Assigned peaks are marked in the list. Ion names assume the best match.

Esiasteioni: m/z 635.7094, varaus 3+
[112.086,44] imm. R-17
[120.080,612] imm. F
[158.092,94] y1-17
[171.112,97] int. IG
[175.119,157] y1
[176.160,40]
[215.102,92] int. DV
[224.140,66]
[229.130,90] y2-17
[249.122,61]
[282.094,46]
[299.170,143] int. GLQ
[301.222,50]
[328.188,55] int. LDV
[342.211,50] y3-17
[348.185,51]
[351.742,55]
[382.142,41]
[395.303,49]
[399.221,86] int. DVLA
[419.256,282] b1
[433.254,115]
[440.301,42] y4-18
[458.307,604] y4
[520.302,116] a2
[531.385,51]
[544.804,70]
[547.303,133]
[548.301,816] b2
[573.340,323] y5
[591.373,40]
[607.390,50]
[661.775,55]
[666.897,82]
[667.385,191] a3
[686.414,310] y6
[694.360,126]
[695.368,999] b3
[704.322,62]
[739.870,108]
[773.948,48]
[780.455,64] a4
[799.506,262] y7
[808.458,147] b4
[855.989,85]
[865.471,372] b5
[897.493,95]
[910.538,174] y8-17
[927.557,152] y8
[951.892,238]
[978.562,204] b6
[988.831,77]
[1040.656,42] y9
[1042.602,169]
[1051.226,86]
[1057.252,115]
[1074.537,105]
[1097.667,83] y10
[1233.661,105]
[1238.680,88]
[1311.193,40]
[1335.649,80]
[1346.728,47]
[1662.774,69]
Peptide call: [TMTpro]-NEFIGLQLLDVLAR [near certain]
PTMs: a TMTpro tag on the N-terminus | Calculated monoisotopic mass: 1904.1056 Da | Mass error: +0.4 ppm | Bond coverage: 11 of 13 | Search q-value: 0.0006 | From protein: Inverted formin-2 (INF2, Q27J81) | Location: 219-232 | Observed mass: 1904.106 Da

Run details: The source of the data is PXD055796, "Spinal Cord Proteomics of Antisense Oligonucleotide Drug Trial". Derived from Homo sapiens. Sample details: run type: fraction series; material: spinal cord tissue; extract: high-pH reversed-phase peptide fraction; fraction: 24. Enzyme used for proteolysis: trypsin. Acquisition: HCD on Orbitrap Astral.